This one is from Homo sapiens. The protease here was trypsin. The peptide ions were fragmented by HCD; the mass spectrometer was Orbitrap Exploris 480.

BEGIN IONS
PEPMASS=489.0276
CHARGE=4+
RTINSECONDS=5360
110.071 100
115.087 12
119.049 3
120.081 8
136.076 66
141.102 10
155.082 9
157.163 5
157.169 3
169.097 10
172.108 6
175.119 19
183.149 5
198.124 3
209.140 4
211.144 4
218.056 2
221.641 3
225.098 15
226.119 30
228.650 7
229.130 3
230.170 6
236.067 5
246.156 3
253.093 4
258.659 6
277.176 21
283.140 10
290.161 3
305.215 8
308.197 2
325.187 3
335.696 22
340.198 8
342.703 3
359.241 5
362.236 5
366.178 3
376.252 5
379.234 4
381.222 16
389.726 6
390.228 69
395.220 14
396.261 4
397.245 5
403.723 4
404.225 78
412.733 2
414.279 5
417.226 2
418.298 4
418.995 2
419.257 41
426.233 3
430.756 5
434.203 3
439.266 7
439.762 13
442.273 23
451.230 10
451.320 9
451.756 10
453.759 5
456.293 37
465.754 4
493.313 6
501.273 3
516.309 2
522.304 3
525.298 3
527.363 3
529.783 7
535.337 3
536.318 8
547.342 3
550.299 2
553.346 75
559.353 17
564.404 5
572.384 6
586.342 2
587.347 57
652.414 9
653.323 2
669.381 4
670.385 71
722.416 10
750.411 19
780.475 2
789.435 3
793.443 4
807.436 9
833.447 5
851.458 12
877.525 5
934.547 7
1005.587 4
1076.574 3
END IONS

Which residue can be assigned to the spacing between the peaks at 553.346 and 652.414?
With a residue mass of 99.068, valine (V) matches the gap of 99.068.

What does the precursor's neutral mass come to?
1952.081 Da, i.e. (m/z − 1.00728) × 4.

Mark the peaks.
- y1, 175.119
- y2, 246.156
- y3, 359.241
- y4, 456.293
- y4^2, 228.650
- y5, 553.346
- y5^2, 277.176
- y6, 652.414
- y7, 780.475
- y8, 877.525
- y8^2, 439.266
- y9, 934.547
- y10, 1005.587
- b1, 362.236
- b2, 419.257
- b3, 516.309
- b4, 587.347
- b5, 750.411
- b6, 851.458
- b9, 1076.574
- y2-NH3, 229.130
- y5-NH3, 536.318
- y8-NH3^2, 430.756
- b6-H2O, 833.447
- a4, 559.353
- a5, 722.416
- int. GPA, 226.119
- int. GPQ, 283.140
- int. PPL, 308.197
- int. PQV, 325.187
- int. PPLA, 379.234
- int. PAGPQ, 451.230
- int. PAGPQV, 550.299
- imm Y, 136.076
- tag ion, 305.215

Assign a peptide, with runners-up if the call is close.
[TMTpro]-GGPAYTPAGPQVPPLAR 99%

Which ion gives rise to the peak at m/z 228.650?
Ion: y4^2. m/z: 228.650. Corresponds to the last 4 residues (PLAR), charge 2+.